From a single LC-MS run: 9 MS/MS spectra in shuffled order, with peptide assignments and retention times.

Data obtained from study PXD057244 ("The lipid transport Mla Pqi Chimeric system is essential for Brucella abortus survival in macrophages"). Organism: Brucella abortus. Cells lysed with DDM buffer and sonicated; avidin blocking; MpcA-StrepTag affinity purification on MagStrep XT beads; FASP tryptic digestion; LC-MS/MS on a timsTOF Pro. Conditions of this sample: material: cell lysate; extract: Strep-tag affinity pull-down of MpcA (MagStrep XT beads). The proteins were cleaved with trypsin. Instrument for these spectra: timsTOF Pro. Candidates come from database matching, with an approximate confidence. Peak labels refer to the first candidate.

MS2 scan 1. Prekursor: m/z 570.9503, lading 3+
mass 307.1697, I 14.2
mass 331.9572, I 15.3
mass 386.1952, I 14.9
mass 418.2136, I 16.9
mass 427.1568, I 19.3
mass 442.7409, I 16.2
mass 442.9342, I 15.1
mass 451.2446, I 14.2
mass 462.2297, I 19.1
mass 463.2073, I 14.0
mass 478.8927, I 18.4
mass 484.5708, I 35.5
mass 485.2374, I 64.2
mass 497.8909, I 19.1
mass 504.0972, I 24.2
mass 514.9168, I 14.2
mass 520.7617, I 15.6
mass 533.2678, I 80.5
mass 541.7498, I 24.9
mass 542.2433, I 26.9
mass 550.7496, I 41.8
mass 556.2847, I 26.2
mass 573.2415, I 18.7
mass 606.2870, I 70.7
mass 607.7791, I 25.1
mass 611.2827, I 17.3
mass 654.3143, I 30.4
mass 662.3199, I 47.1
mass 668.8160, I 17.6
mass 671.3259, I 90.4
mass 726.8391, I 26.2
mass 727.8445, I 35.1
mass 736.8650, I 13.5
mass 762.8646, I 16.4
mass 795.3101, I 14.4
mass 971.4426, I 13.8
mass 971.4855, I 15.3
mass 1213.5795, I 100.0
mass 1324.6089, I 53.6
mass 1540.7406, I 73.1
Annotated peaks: 462.2297 [y4], 533.2678 [y5 +A], 386.1952 [y7²⁺ +TH], 971.4426 [y9 +EA], 550.7496 [y10²⁺ +E], 1213.5795 [y11 +L], 671.3259 [y12²⁺ +Q], 1540.7406 [y14 +AQ], 541.7498 [y10-H2O²⁺], 542.2433 [y10-NH3²⁺], 1324.6089 [y12-NH3], 662.3199 [y12-H2O²⁺], 726.8391 [y13-NH3²⁺]
Leading candidate: GLAQQLEEATHAATDR
Posterior probability: 0.99
Elution time: 37.0 minutes

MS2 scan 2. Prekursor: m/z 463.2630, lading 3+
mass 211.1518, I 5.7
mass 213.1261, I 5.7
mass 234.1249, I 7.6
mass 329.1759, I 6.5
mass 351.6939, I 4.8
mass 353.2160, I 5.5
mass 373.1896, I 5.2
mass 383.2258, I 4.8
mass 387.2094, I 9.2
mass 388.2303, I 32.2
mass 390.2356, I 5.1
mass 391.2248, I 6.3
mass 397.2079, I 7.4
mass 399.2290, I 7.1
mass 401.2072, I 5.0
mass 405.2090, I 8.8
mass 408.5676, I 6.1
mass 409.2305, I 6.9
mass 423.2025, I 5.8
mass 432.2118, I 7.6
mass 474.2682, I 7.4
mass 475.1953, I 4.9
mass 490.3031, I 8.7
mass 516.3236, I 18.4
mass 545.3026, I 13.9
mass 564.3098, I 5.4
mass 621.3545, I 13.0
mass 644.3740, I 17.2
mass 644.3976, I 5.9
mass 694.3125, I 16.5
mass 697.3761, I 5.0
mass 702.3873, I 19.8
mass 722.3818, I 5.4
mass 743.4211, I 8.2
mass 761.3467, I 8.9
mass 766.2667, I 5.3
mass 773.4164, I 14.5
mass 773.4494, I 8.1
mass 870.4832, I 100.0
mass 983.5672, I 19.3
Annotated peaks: 388.2303 [y4], 516.3236 [y5 +K], 702.3873 [y7 +DA], 351.6939 [y7²⁺], 773.4164 [y8 +A], 387.2094 [y8²⁺], 870.4832 [y9 +P], 983.5672 [y10 +L], 405.2090 [b3 +FKE], 401.2072 [b7²⁺], 397.2079 [internal LPAD]
Leading candidate: FKELPADAKGGVR
Posterior probability: 0.99
Elution time: 15.4 minutes

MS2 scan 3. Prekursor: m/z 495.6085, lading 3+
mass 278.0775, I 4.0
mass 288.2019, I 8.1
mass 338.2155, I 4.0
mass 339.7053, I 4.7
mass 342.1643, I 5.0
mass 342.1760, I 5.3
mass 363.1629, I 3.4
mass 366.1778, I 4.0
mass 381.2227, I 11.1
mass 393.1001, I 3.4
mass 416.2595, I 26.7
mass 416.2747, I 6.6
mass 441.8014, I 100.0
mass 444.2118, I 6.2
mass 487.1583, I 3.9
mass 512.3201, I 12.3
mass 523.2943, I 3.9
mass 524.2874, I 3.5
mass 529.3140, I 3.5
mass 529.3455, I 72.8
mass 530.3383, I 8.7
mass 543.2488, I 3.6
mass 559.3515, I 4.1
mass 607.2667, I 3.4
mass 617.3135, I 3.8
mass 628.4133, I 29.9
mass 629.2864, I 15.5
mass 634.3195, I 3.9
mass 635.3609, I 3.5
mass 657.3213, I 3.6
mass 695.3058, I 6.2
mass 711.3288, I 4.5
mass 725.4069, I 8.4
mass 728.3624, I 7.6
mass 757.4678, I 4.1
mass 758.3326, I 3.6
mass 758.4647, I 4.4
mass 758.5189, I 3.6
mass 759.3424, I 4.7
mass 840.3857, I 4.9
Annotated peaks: 288.2019 [y2 +IR], 416.2595 [y3 +Q], 529.3455 [y4 +L], 628.4133 [y5 +V], 757.4678 [y6 +E], 342.1760 [b3 +VNQ], 657.3213 [b6 +LSD], 728.3624 [b7 +A], 512.3201 [y4-NH3], 524.2874 [b5-H2O], 711.3288 [b7-NH3], 840.3857 [b8-NH3], 444.2118 [internal QLSD]
Leading candidate: VNQLSDAEVLQIR
Posterior probability: 0.99
Elution time: 36.7 minutes

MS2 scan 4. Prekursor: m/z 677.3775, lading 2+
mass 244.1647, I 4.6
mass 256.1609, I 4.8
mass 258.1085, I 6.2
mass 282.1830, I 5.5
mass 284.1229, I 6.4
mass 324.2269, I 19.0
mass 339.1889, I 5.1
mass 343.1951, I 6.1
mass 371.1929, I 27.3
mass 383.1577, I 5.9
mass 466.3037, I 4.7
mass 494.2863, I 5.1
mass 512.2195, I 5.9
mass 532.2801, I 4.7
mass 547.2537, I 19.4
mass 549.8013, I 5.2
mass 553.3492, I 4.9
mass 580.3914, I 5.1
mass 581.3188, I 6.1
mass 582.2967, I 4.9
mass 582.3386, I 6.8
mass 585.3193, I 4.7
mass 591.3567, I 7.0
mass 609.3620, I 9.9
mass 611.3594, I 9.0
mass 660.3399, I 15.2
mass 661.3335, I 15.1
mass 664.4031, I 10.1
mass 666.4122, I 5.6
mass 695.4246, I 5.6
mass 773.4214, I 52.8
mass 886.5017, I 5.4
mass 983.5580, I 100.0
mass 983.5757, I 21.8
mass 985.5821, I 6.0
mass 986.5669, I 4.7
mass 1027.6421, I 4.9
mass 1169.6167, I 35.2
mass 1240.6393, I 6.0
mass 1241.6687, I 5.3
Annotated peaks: 244.1647 [y2 +PK], 547.2537 [y5 +GDM], 660.3399 [y6 +I], 773.4214 [y7 +L], 886.5017 [y8 +I], 983.5580 [y9 +P], 549.8013 [y10²⁺ +D], 1169.6167 [y11 +A], 585.3193 [y11²⁺], 1240.6393 [y12 +A], 256.1609 [b3 +IAA], 371.1929 [b4 +D], 581.3188 [b6 +PI], 343.1951 [a4], 258.1085 [internal AAD], 284.1229 [internal ADP], 324.2269 [internal PIL], 609.3620 [internal PILIGD]
Leading candidate: IAADPILIGDMPK
Posterior probability: 0.99
Elution time: 40.5 minutes

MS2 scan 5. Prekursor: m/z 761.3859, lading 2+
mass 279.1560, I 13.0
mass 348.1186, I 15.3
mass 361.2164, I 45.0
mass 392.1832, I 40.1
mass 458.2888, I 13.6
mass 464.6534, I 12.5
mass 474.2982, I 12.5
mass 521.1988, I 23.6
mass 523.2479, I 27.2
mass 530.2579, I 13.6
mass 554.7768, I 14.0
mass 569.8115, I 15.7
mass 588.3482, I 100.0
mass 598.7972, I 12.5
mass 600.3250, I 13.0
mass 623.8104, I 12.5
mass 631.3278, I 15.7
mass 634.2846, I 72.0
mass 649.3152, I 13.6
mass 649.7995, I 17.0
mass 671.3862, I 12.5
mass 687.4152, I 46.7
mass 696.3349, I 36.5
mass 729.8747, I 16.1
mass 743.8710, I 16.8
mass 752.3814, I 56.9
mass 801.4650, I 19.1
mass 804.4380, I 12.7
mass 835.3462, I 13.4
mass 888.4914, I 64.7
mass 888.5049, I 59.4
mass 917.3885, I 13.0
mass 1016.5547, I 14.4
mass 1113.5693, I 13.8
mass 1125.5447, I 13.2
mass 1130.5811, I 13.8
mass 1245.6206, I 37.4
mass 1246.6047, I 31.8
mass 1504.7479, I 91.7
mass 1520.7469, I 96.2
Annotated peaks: 361.2164 [y3 +SVR], 474.2982 [y4 +L], 588.3482 [y5 +N], 687.4152 [y6 +V], 801.4650 [y7 +N], 888.4914 [y8 +S], 1016.5547 [y9 +Q], 1130.5811 [y10 +N], 1245.6206 [y11 +D], 392.1832 [b3 +IYD], 634.2846 [b5 +NQ], 835.3462 [b7 +SN], 1113.5693 [y10-NH3], 696.3349 [y12-NH3²⁺], 917.3885 [b8-NH3], 752.3814 [precursor-H2O²⁺], 521.1988 [internal YDNQ]
Leading candidate: IYDNQSNVNLSVR
Posterior probability: 0.99
Elution time: 25.2 minutes

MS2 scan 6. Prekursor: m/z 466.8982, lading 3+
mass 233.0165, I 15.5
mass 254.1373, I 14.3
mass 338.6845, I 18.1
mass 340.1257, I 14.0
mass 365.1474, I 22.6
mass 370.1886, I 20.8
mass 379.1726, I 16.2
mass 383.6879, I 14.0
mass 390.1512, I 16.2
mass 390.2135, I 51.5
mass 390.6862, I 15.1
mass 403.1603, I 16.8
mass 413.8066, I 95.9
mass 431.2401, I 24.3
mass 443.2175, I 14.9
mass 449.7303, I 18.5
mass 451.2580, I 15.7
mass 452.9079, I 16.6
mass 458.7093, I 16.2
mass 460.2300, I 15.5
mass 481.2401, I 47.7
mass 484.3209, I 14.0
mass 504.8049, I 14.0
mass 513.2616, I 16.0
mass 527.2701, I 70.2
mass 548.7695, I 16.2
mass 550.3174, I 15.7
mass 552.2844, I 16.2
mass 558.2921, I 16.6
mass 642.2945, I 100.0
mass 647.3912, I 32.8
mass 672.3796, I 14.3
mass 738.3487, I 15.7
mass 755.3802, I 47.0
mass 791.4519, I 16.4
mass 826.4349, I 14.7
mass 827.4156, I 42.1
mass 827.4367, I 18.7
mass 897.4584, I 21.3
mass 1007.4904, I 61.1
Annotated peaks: 390.2135 [y3 +SQR], 527.2701 [y4 +H], 642.2945 [y5 +D], 755.3802 [y6 +I], 897.4584 [y8 +AA], 513.2616 [y9²⁺ +Q], 738.3487 [y6-NH3], 340.1257 [internal DHS]
Leading candidate: EMLQAAIDHSQR
Posterior probability: 0.99
Elution time: 21.9 minutes

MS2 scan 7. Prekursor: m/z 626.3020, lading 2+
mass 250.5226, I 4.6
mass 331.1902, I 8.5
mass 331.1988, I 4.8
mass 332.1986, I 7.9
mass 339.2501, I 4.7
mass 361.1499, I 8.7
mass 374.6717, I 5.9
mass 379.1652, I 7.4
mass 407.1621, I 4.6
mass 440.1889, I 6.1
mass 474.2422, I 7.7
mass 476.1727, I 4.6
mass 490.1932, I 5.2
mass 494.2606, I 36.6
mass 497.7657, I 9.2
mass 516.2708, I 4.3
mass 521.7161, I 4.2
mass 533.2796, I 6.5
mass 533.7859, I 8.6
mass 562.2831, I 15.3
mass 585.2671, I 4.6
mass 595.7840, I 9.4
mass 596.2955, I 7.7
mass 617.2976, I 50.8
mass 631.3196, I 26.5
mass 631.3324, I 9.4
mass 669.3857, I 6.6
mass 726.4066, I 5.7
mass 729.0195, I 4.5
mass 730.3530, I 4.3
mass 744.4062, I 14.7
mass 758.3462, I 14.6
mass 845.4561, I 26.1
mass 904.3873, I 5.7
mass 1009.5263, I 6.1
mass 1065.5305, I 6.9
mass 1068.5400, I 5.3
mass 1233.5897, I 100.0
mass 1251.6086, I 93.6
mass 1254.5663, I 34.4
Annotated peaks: 331.1988 [y3 +PSK], 494.2606 [y4 +Y], 631.3196 [y5 +H], 744.4062 [y6 +I], 845.4561 [y7 +T], 1065.5305 [y9 +GY], 533.2796 [y9²⁺], 407.1621 [b4], 758.3462 [b7 +TIH], 726.4066 [y6-H2O], 490.1932 [b5-H2O], 379.1652 [a4], 730.3530 [a7], 617.2976 [precursor-H2O²⁺], 1251.6086 [precursor], 533.7859 [y9²⁺+i]
Leading candidate: EGGYTIHYPSK
Posterior probability: 0.99
Elution time: 19.8 minutes

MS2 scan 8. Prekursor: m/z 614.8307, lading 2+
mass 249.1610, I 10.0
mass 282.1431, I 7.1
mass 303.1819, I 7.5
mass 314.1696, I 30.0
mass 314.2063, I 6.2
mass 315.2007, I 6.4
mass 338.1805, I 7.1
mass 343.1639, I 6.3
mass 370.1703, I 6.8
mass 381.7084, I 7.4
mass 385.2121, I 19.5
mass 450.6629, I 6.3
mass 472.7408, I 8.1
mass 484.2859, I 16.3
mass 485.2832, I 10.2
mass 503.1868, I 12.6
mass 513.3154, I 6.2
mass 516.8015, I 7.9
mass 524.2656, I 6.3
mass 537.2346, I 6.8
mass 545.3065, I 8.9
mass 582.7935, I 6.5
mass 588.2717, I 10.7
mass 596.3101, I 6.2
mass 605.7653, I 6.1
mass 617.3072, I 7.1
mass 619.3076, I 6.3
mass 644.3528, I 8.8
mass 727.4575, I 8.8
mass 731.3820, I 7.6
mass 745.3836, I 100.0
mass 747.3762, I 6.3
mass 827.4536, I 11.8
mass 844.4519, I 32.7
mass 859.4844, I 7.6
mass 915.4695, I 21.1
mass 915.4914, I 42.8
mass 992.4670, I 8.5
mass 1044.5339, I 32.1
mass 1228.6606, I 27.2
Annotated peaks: 303.1819 [y2 +QR], 545.3065 [y4 +EL], 745.3836 [y6 +EA], 844.4519 [y7 +V], 915.4914 [y8 +A], 1044.5339 [y9 +E], 314.1696 [b3 +ALE], 385.2121 [b4 +A], 484.2859 [b5 +V], 1228.6606 [precursor]
Leading candidate: ALEAVEAELQR
Posterior probability: 0.99
Elution time: 31.5 minutes

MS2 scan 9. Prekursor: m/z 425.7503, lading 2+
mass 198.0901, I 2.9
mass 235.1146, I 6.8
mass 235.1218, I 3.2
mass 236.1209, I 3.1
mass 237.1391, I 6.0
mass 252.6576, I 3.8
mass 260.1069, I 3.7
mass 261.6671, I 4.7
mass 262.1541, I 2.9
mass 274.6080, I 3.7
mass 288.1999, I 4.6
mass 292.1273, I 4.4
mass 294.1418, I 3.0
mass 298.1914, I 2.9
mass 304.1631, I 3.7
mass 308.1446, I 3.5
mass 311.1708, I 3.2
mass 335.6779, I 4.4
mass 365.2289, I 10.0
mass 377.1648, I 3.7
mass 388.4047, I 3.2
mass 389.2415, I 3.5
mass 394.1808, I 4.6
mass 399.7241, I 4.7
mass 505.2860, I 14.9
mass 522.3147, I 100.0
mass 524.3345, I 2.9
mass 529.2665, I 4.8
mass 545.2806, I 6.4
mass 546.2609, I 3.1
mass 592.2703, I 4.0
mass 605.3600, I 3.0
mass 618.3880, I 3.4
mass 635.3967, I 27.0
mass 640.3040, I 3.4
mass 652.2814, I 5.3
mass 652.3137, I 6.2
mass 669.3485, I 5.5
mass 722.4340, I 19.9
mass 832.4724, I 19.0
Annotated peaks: 288.1999 [y2 +LR], 522.3147 [y4 +PH], 635.3967 [y5 +L], 722.4340 [y6 +S], 505.2860 [y4-NH3], 198.0901 [b2-H2O], 311.1708 [b3-H2O], 545.2806 [b5-H2O], 546.2609 [b5-NH3]
Leading candidate: QSLPHLR
Posterior probability: 0.99
Elution time: 17.3 minutes